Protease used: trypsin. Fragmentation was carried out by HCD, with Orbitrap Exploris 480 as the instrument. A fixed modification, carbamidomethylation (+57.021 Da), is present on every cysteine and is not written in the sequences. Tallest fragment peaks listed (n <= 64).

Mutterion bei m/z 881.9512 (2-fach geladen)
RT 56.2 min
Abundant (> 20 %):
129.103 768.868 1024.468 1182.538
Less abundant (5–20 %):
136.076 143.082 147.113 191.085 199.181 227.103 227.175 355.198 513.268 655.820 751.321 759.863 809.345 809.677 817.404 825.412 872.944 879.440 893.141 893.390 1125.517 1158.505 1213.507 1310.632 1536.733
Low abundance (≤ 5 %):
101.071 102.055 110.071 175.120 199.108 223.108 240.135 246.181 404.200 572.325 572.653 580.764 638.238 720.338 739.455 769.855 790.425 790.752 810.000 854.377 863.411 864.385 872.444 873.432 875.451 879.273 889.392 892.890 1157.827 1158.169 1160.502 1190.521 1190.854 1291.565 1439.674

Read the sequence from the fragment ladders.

The neutral mass calculated from the precursor m/z 881.9512 and charge 2+ is 1761.888 Da.

y series, read from the C-terminus, beginning at water plus a proton (19.018):
y1 147.113: +128.095 = K
y2 246.181: +99.068 = V
y? 1024.468: +778.287 = residues not identified by this step
y? 1125.517: +101.049 = T
y? 1182.538: +57.021 = G
y? 1310.632: +128.094 = K
y? 1439.674: +129.042 = E
y? 1536.733: +97.059 = P
Going from the last y ion to the whole peptide (MH+): 226.16 = a mass that would fit L/I + L/I

Result: {226.16}PEKGT{778.287}VK, incomplete where a mass is shown.

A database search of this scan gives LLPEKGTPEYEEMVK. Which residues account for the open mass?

LL weighs 226.168, for the gap of 226.16.
PEYEEM weighs 778.284, for the gap of 778.287.
Calculated mass 1761.886 Da; observed 1761.888 Da.

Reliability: 0.99
Marked peaks: 147.11 y1, 246.18 y2, 1024.47 y8, 1125.52 y9, 1182.54 y10, 1310.63 y11, 655.82 y11^2, 1439.67 y12, 720.34 y12^2, 1536.73 y13, 768.87 y13^2, 825.41 y14^2, 227.18 b2, 129.10 y1-18, 759.86 y13-18^2, 199.18 a2, 872.94 p-18^2, 873.43 p-17^2, 199.11 int TP, 227.10 int PE, 355.20 int PEK, 513.27 int PEKGT, 102.06 E immonium, 136.08 Y immonium